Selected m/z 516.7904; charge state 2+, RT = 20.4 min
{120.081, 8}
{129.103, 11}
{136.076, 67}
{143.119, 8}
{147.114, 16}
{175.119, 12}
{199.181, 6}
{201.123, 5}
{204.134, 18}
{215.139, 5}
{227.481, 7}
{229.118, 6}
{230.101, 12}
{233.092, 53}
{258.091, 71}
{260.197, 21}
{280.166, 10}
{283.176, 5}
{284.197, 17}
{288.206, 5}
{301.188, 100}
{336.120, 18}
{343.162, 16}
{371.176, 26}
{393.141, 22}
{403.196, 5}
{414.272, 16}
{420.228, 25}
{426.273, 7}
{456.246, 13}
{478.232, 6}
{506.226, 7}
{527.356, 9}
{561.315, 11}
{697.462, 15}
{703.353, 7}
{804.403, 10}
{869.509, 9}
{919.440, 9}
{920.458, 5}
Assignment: YD(cam)GIILPGK, likely, 75%; alternatively (cam)-YDGIILPGK, long shot, 15%
The doubt is over which residue is modified.
Source protein: Large ribosomal subunit protein uL5 (RPL11, P62913)
Location: 170-178
Species: Homo sapiens
Explained peaks (first sequence):
{120.081, 8} n/a
{129.103, 11} y1-H2O
{136.076, 67} imm Y
{143.119, 8} n/a
{147.114, 16} y1
{175.119, 12} n/a
{199.181, 6} n/a
{201.123, 5} n/a
{204.134, 18} y2
{215.139, 5} n/a
{227.481, 7} n/a
{229.118, 6} n/a
{230.101, 12} n/a
{233.092, 53} n/a
{258.091, 71} n/a
{260.197, 21} n/a
{280.166, 10} n/a
{283.176, 5} y3-H2O
{284.197, 17} internal-GII
{288.206, 5} n/a
{301.188, 100} y3
{336.120, 18} b2
{343.162, 16} internal-D(cam)GI
{371.176, 26} n/a
{393.141, 22} b3
{403.196, 5} n/a
{414.272, 16} y4
{420.228, 25} n/a
{426.273, 7} n/a
{456.246, 13} internal-D(cam)GII
{478.232, 6} a4
{506.226, 7} b4
{527.356, 9} y5
{561.315, 11} n/a
{697.462, 15} y7
{703.353, 7} n/a
{804.403, 10} n/a
{869.509, 9} y8
{919.440, 9} n/a
{920.458, 5} n/a

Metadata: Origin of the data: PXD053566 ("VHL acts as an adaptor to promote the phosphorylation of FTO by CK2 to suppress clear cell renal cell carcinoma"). The material is from Homo sapiens. The study asks how loss of the VHL E3 ligase drives clear cell renal cell carcinoma, and proposes that VHL binds the m6A demethylase FTO and acts as an adaptor for CK2 phosphorylation of FTO. Two proteomics runs are deposited, likely from interaction or phosphorylation analysis of cultured cells. The proteins underwent trypsin digestion. Fragment spectra were generated by HCD and measured on Q Exactive HF.